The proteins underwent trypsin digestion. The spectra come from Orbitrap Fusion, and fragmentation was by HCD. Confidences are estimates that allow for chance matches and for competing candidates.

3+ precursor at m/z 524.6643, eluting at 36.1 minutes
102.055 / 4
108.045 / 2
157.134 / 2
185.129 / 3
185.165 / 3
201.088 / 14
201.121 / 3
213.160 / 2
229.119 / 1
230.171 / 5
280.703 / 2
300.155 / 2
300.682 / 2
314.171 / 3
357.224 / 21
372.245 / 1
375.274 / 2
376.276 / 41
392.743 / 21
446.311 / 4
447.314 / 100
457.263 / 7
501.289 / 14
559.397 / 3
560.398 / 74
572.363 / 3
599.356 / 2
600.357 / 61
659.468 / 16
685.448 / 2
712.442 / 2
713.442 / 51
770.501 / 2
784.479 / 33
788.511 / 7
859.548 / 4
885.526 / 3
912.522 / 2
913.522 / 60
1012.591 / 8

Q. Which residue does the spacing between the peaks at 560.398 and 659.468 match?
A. The two peaks differ by 99.070; this matches valine (V), residue mass 99.068.

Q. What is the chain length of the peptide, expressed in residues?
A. 11 residues in total.

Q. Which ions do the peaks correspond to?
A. 376.276 = y1+ +K(tmt); 447.314 = y2+ +A; 560.398 = y3+ +L; 280.703 = y3++; 659.468 = y4+ +V; 788.511 = y5+ +E; 859.548 = y6+ +A; 372.245 = b2+ +(tmt)-AA; 501.289 = b3+ +E; 600.357 = b4+ +V; 713.442 = b5+ +L; 784.479 = b6+ +A; 913.522 = b7+ +E; 1012.591 = b8+ +V; 770.501 = y5-H2O+; 572.363 = a4+; 685.448 = a5+; 885.526 = a7+; 157.134 = LA-CO internal; 185.129 = LA internal; 185.165 = VL-CO internal; 201.088 = AE internal; 213.160 = VL internal; 229.119 = EV internal; 300.155 = AEV internal; 314.171 = LAE internal; 102.055 = immonium E; 230.171 = tag ion

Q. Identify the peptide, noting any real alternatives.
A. (tmt)-AAEVLAEVLAK(tmt)
Estimated confidence: 0.99

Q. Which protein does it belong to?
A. ADP-ribosylglycohydrolase (CHLRE_11g477950v5, A0A2K3D8I0), residues 222 to 232.

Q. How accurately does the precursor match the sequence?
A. The expected m/z is 524.6639, making the error +0.7 ppm.